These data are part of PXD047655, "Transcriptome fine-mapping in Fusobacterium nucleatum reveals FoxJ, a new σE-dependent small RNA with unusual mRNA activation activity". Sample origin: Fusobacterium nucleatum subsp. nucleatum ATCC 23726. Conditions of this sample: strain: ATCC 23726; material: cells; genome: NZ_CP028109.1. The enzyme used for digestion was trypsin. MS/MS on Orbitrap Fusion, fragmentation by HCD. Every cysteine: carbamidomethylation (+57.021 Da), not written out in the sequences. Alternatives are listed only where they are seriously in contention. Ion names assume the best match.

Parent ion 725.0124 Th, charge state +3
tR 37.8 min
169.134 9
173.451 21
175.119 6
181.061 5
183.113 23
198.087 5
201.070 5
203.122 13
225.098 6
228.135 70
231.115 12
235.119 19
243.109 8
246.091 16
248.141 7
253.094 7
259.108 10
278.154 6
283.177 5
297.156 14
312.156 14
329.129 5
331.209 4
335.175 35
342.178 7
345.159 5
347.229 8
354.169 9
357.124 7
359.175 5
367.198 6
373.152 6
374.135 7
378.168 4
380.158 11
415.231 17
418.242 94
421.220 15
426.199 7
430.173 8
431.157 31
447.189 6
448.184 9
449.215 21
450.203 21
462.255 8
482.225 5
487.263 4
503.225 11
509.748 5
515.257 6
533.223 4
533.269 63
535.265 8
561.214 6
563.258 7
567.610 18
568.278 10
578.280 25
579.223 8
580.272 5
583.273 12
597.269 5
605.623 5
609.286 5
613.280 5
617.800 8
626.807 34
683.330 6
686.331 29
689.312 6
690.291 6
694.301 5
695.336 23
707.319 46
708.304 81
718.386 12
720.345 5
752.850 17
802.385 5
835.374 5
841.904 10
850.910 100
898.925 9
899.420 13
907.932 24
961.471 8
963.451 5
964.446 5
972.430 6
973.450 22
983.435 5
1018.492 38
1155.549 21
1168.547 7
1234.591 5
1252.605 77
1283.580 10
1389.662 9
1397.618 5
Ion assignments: 175.119 y1, 203.122 int. VM-CO, 225.098 int. DH-CO, 228.135 b3, 231.115 int. VM, 235.119 int. HP, 246.091 int. MN, 253.094 int. DH, 312.156 int. PVD, 331.209 y3, 345.159 int. VMN, 359.175 b4, 418.242 y4, 426.199 int. NPVD, 449.215 int. PVDH, 509.748 b10²⁺, 515.257 y5-H2O, 533.269 y5, 617.800 y13-H2O²⁺, 626.807 y13²⁺, 683.330 int. PVDHPH, 686.331 y14-H2O²⁺, 695.336 y14²⁺, 718.386 y7, 752.850 y15²⁺, 802.385 y16²⁺, 841.904 y17-H2O²⁺, 850.910 y17²⁺, 898.925 y18-H2O²⁺, 899.420 y18-NH3²⁺, 907.932 y18²⁺, 961.471 y10, 964.446 y19-H2O²⁺, 973.450 y19²⁺, 1155.549 b11, 1234.591 y13-H2O, 1252.605 y13, 1389.662 y14
Proposed peptide: GAVMNPVDHPHGGGEGKN[Deamidated]SVGR, 99%
Modified residues: deamidation on N18
Theoretical neutral mass: 2172.0130 Da
Intensity explained: 53%
Taxon: Fusobacterium nucleatum
Neutral mass: 2172.015 Da
Order taken from the database: G1-V3, G13-E15, G16-K17, V20-G21